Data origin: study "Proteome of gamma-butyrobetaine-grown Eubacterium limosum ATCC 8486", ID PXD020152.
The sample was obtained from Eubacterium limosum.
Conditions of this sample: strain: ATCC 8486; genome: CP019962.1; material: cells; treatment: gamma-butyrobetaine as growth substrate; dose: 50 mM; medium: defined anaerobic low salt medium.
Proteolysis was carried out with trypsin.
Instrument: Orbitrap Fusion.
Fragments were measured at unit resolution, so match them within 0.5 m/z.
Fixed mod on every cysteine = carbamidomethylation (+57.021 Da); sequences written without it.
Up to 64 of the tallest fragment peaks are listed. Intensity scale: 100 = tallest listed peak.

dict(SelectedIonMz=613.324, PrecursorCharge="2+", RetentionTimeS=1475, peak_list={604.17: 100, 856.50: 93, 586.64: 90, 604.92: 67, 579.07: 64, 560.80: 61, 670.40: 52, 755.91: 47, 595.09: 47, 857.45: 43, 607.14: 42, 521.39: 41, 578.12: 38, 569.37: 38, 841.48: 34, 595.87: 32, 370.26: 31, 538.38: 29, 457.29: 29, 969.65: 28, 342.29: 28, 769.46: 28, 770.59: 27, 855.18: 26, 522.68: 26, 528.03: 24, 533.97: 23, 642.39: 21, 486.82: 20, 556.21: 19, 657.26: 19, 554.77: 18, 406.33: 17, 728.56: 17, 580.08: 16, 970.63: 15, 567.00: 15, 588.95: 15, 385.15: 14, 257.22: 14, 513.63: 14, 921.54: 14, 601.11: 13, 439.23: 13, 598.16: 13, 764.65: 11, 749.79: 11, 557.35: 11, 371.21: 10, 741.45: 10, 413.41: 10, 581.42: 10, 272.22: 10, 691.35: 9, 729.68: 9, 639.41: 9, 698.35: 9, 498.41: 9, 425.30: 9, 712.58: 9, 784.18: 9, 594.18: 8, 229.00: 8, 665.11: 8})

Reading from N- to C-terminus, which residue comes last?
K, lysine.

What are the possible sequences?
GGAALSVTYTTGK (confident, 99%)

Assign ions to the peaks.
406.33 y(4) | 569.37 y(5) | 670.40 y(6) | 769.46 y(7) | 856.50 y(8) | 969.65 y(9) | 257.22 b(4) | 370.26 b(5) | 457.29 b(6) | 921.54 b(10) | 439.23 b(6)-H2O | 538.38 b(7)-H2O | 639.41 b(8)-H2O | 342.29 a(5) | 604.17 p-H2O++ | 371.21 b(5) 13C | 857.45 y(8) 13C | 970.63 y(9) 13C

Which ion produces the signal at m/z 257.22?
m/z 257.22 is b(4): the first 4 residues (GGAA), charge 1+.

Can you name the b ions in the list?
b4, b5, b6 and b10.